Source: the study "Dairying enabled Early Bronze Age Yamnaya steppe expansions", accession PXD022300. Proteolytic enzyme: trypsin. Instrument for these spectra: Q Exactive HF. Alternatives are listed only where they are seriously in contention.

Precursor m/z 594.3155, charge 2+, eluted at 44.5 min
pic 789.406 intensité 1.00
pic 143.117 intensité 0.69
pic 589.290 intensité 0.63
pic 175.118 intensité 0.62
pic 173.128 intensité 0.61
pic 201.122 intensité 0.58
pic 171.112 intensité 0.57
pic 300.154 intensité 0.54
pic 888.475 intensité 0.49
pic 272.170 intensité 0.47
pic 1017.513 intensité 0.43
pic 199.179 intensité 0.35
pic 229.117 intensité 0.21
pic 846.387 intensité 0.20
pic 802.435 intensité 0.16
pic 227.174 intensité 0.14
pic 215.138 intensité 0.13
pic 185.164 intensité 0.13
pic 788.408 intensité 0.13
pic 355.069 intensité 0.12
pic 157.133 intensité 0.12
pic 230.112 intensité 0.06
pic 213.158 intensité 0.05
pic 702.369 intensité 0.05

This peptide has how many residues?
11 residues long.

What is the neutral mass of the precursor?
The value is 1186.616 Da, the product of (m/z − 1.00728) and 2.

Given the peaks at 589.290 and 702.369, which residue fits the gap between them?
Measured gap 113.079 versus residue mass 113.084: a match to leucine or isoleucine (L/I).

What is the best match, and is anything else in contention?
AVEVSLGELDR
Estimated confidence: 99%

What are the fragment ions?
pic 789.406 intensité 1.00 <y7>
pic 143.117 intensité 0.69 <a2>
pic 589.290 intensité 0.63 <y5>
pic 175.118 intensité 0.62 <y1>
pic 173.128 intensité 0.61 <SL-CO internal>
pic 201.122 intensité 0.58 <SL internal>
pic 171.112 intensité 0.57 <b2>
pic 300.154 intensité 0.54 <b3>
pic 888.475 intensité 0.49 <y8>
pic 272.170 intensité 0.47 <unknown>
pic 1017.513 intensité 0.43 <y9>
pic 199.179 intensité 0.35 <unknown>
pic 229.117 intensité 0.21 <VE internal>
pic 846.387 intensité 0.20 <unknown>
pic 802.435 intensité 0.16 <unknown>
pic 227.174 intensité 0.14 <unknown>
pic 215.138 intensité 0.13 <unknown>
pic 185.164 intensité 0.13 <unknown>
pic 788.408 intensité 0.13 <unknown>
pic 355.069 intensité 0.12 <unknown>
pic 157.133 intensité 0.12 <unknown>
pic 230.112 intensité 0.06 <unknown>
pic 213.158 intensité 0.05 <unknown>
pic 702.369 intensité 0.05 <y6>

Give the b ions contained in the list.
b2 and b3.